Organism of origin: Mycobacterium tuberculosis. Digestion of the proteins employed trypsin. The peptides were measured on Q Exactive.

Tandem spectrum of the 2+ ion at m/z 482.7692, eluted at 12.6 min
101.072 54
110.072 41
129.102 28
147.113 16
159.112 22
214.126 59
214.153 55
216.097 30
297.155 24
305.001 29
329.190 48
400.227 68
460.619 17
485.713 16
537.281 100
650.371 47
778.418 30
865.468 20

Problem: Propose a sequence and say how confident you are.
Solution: VSQLHAGPR
ID confidence: 0.99

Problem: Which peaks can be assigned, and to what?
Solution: 537.281 = y5 | 400.227 = y4 | 329.190 = y3 | 650.371 = y6 | 110.072 = imm(H) | 778.418 = y7 | 216.097 = int SQ | 297.155 = b3-18 | 159.112 = a2 | 865.468 = y8

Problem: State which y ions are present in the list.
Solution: y3, y4, y5, y6, y7 and y8.